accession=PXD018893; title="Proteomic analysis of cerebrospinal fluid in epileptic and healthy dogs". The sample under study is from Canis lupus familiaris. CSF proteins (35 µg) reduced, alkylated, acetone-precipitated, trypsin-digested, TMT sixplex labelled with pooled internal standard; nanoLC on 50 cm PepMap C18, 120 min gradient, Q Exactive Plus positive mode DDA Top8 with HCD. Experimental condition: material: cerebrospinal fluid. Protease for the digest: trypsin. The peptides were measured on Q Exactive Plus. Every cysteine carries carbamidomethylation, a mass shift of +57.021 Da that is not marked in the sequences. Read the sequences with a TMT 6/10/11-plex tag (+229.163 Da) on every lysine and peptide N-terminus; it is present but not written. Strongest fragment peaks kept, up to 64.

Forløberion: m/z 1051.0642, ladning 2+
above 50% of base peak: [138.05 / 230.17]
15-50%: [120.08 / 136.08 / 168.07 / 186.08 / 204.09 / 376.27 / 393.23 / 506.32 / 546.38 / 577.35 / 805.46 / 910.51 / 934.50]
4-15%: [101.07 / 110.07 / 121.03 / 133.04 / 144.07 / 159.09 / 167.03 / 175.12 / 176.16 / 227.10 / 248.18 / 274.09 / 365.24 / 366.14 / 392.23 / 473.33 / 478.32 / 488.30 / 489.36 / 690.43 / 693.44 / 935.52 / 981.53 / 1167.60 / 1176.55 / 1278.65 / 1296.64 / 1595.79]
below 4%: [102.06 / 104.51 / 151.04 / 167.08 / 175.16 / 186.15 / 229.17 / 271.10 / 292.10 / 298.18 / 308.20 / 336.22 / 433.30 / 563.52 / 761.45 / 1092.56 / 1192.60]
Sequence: YIALDEWAGCFGIK (near certain)
Error: +0.9 ppm | Explained intensity: 55% | Backbone bonds with an ion: 12 of 13 | From protein: SPARC (SPARC, A0A8C0QBE3) | Residues: 280-293
Marked peaks:
102.06	imm. E
120.08	imm. F
133.04	imm. C(cam)
136.08	imm. Y
159.09	imm. W
230.17	whole tag
365.24	a1+
376.27	y1+
393.23	b1+
478.32	a2+
488.30	b2-H2O+
489.36	y2+
506.32	b2+
546.38	y3+
577.35	b3+
690.43	b4+
693.44	y4+
805.46	b5+
910.51	y6+
934.50	b6+
981.53	y7+
1167.60	y8+
1278.65	y9-H2O+
1296.64	y9+
1595.79	y12+